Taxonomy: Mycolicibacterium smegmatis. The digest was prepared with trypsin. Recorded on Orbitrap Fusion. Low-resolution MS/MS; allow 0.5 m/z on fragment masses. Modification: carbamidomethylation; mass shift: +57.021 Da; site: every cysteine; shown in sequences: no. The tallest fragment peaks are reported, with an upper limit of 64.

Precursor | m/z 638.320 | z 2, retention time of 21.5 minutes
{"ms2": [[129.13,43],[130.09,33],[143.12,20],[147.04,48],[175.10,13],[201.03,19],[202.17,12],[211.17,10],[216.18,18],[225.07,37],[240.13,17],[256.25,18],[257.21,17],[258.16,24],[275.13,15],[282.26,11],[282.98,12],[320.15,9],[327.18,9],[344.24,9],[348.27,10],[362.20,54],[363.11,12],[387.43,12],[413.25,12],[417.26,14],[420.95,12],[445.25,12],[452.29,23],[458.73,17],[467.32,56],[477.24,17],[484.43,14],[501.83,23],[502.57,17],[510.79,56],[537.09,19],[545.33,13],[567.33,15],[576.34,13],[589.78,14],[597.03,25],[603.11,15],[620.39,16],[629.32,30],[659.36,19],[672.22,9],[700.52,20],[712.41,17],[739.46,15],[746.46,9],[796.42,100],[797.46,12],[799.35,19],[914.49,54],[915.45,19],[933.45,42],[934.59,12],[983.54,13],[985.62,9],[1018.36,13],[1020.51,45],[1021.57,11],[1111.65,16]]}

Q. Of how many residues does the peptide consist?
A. 12 amino acid residues.

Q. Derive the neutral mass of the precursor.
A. Evaluating 2 × (m/z − 1.00728) gives 1274.625 Da.

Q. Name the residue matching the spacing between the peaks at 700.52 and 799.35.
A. The peaks are 98.83 apart, matching valine (V) with residue mass 99.07.

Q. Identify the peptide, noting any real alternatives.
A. AAISHGYVDSQK (prob. 0.99)

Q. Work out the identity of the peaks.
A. 129.13: y1-H2O; 143.12: b2; 147.04: y1; 256.25: b3; 258.16: y2-NH3; 275.13: y2; 344.24: y3-H2O; 362.20: y3; 363.11: y3 isotope; 452.29: a5; 467.32: y8^2; 477.24: y4; 510.79: y9^2; 567.33: y10^2; 576.34: y5; 603.11: y11^2; 629.32: precursor-H2O^2; 700.52: b7; 739.46: y6; 796.42: y7; 797.46: y7 isotope; 799.35: b8; 914.49: b9; 933.45: y8; 934.59: y8 isotope; 983.54: b10-H2O; 1020.51: y9; 1021.57: y9 isotope

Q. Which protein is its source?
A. Proline rich secreted protein Mtc28 (mtc28, I7GGA5), residues 190 to 201.

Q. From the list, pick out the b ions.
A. b2, b3, b7, b8 and b9.